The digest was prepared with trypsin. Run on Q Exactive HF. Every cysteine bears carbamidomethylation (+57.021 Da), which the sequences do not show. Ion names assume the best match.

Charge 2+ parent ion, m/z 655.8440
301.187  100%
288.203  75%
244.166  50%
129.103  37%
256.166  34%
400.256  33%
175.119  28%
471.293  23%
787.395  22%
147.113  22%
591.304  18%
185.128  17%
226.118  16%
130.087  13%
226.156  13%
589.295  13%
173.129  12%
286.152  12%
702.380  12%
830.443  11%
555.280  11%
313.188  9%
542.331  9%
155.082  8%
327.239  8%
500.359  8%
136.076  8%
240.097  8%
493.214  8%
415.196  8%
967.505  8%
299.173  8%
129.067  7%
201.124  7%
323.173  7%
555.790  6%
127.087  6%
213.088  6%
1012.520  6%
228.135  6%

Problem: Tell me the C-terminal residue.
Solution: Residue: arginine (R).

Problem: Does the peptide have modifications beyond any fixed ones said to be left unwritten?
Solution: Nope.

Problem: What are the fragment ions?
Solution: 175.12 y1; 226.12 b2-NH3; 288.20 y2; 313.19 QAL internal; 591.30 b5-H2O; 702.38 y6; 830.44 y7; 967.51 y8

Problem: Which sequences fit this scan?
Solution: KNTHQALDDIR
Estimated probability: 0.98

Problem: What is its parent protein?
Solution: Oligoribonuclease (orn, B4F1Z7, Proteus mirabilis), residues 155 to 165.

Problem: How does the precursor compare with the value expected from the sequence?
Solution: Referenced to the computed m/z of 655.8442, the error is -0.3 ppm.

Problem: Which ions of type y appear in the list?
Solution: y1, y2, y6, y7 and y8.

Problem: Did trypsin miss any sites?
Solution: Missed cleavages: 1; C-terminal to K1.